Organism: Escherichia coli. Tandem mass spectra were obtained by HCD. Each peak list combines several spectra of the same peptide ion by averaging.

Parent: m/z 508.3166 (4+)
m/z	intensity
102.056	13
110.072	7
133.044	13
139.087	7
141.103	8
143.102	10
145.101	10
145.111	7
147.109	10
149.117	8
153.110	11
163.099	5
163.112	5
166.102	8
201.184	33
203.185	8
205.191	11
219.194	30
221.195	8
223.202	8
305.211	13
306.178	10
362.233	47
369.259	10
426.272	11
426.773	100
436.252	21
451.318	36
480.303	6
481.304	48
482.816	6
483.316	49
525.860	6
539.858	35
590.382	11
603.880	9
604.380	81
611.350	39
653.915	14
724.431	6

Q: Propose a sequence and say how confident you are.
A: [+304.2054]-K[+304.2054]DILEVIC[+57.0215]K[+304.2054]
Confidence: high, 99%

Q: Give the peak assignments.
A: 426.773: b2++, 604.380: b5++, 483.316: b3++, 611.350: y2, 451.318: y1, 539.858: b4++, 653.915: b6++, 305.211: cleaved tag, 102.056: Imm-E, 133.044: Imm-C(cam), 306.178: y2++, 369.259: b1++, 724.431: y3

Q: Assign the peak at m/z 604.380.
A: m/z 604.380 is due to b5++, that is, the first 5 residues (KDILE), charge 2+.